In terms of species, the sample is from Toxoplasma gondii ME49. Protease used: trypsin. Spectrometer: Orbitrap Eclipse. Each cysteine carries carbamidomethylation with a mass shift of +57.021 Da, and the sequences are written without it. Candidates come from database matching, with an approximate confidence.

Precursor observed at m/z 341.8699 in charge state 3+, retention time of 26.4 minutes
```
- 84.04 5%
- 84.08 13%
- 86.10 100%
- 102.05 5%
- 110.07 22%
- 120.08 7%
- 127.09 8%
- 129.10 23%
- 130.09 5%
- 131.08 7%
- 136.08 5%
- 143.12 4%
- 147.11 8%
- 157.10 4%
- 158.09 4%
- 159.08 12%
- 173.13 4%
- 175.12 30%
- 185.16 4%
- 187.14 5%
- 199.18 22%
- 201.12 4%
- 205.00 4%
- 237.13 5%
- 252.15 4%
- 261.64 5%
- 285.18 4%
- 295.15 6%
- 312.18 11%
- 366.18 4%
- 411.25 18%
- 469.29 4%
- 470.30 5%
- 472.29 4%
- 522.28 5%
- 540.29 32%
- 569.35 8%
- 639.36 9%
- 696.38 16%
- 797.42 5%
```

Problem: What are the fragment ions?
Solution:
86.10	imm(L/I)
540.29	y_4
175.12	y_1
129.10	internal GV-CO
199.18	a_2
110.07	imm(H)
411.25	y_3
696.38	y_6
159.08	internal TG
312.18	y_2
639.36	y_5
131.08	internal TG-CO
295.15	y_2-NH3
84.04	imm(E-H2O)
102.05	imm(E)
522.28	y_4-H2O
237.13	internal VH
797.42	y_7
261.64	y_4-H2O++
157.10	internal GV
158.09	y_1-NH3
366.18	internal EVH

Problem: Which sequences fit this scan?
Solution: LITGVEVHR [high, 99%]

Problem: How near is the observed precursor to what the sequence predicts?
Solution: The deviation from the calculated m/z of 341.8697 is +0.6 ppm.

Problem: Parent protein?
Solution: RNA cytidine acetyltransferase (TGME49_218610, S8EUM7), residues 426 to 434.

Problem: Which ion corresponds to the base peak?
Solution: Ion imm(L/I) is the peak at m/z 86.10: the immonium ion of leucine or isoleucine.